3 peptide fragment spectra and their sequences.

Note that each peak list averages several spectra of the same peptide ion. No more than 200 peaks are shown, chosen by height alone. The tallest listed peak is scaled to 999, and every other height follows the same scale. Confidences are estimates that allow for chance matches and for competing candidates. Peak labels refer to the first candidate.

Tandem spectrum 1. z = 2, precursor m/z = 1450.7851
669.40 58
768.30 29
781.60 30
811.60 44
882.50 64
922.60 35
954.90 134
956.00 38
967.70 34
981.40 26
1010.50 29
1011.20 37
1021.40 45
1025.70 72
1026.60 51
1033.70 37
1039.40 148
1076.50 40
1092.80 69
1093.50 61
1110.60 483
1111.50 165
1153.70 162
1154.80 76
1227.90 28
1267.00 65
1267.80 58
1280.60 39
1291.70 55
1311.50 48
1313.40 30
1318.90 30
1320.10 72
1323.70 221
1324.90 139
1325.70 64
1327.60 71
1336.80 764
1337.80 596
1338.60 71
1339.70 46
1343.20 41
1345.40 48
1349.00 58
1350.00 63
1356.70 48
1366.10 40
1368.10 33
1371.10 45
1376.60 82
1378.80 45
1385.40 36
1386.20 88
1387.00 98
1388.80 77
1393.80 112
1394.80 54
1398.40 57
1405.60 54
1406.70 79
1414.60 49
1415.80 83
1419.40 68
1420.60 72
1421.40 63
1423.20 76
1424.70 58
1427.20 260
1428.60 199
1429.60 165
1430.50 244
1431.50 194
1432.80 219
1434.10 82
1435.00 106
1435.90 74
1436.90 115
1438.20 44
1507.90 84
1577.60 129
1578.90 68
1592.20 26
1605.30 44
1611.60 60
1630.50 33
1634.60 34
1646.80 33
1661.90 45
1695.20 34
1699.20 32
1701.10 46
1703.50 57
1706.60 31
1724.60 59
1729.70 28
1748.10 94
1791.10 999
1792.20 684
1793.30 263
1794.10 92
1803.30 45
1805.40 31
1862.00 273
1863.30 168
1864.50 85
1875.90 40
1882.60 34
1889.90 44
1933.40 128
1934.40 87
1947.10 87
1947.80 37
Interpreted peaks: 954.90 y_10, 1025.70 y_11 +A, 1153.70 y_13 +GA, 1323.70 y_15 +GL, 1436.90 y_16 +L, 1507.90 y_17 +A, 1791.10 y_19 +PW, 1862.00 y_20 +A, 1336.80 y_30^2+, 768.30 b_9, 1039.40 b_12 +EAA, 1110.60 b_13 +A, 1393.80 b_15 +PW, 1577.60 b_17 +AL, 1748.10 b_19 +GL, 1875.90 b_21 +GA, 1947.10 b_22 +A, 1021.40 b_12-H2O, 956.00 y_10 M+1, 1026.60 y_11 M+1, 1111.50 b_13 M+1, 1154.80 y_13 M+1, 1394.80 b_15 M+1, 1792.20 y_19 M+1
Putative IDs:
  VEPGGGAAEEAAAPWALGLGAAGLLALAAVAR (prob. 0.90)
Molecular formula: C130H210N36O39; Theoretical neutral mass: 2899.5556 Da

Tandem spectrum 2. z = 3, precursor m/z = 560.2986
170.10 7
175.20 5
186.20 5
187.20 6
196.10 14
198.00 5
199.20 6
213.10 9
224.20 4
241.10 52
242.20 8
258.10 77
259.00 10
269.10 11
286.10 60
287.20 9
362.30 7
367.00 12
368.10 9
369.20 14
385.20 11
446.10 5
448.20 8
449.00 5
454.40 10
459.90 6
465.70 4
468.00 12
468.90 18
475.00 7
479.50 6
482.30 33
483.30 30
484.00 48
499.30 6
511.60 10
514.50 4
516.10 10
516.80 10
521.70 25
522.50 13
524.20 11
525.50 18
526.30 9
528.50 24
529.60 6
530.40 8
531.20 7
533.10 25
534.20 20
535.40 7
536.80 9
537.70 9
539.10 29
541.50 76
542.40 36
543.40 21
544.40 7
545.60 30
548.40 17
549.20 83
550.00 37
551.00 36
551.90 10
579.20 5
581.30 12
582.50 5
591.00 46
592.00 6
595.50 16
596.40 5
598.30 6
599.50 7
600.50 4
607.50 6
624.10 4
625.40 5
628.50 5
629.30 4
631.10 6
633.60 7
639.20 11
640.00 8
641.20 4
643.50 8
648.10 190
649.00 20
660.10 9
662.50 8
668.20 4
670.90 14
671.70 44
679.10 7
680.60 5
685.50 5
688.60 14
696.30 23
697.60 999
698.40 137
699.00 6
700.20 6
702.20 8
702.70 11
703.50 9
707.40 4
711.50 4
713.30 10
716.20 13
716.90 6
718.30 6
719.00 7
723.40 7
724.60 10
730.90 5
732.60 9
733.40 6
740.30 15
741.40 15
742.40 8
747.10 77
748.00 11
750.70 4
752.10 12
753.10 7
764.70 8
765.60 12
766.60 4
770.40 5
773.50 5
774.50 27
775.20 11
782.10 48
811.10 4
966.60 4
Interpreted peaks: 484.00 y_8^2+, 541.50 y_9^2+ +D, 648.10 y_11^2+ +NV, 697.60 y_12^2+ +V, 747.10 y_13^2+ +V, 286.10 b_2 +WV, 696.30 b_6-NH3, 258.10 a_2
Putative IDs:
  WVVNVDAYHIIHGR (prob. 0.99)
Molecular formula: C78H115N23O19; Theoretical neutral mass: 1677.8740 Da

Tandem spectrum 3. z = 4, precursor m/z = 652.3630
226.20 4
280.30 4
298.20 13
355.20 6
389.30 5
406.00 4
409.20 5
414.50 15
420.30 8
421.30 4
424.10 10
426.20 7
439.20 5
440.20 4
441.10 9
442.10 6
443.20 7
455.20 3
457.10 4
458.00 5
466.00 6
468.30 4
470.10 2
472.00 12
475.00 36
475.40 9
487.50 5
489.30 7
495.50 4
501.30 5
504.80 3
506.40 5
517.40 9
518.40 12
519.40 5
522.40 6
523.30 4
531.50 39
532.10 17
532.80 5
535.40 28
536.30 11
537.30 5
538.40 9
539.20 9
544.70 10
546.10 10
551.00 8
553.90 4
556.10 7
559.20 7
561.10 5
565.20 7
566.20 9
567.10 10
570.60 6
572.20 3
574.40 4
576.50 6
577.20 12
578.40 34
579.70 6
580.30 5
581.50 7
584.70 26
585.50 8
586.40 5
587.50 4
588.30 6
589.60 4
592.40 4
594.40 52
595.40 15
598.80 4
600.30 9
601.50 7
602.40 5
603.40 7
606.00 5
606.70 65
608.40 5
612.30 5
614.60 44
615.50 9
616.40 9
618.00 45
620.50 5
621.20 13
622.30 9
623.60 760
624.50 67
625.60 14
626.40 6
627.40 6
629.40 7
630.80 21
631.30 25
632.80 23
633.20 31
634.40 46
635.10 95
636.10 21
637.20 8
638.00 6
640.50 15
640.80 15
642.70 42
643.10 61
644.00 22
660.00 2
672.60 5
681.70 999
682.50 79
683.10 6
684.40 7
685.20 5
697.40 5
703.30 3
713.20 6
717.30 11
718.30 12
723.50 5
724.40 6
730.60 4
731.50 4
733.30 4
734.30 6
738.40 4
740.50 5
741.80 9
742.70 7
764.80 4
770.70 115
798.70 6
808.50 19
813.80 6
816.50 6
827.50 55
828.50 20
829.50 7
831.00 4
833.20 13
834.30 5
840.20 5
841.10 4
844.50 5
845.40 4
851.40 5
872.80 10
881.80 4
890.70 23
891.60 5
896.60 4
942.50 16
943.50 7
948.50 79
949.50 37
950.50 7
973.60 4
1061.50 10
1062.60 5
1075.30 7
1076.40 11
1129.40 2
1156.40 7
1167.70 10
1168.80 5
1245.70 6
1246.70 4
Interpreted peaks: 631.30 y_5, 827.50 y_7 +PV, 633.20 y_11^2+, 681.70 y_12^2+ +P, 770.70 y_20^3+, 623.60 b_11^2+, 890.70 b_16^2+, 634.40 b_6-H2O, 635.10 b_6-NH3, 636.10 b_6-NH3 M+1
Putative IDs:
  SPLPQEPPRKDPPPKDPVIETIR (prob. 0.90)
Molecular formula: C117H192N32O35; Theoretical neutral mass: 2605.4228 Da

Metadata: The sample under study is from Rattus norvegicus. For these spectra the fragmentation method was CID. Expect fragment mass errors of up to 0.5 m/z.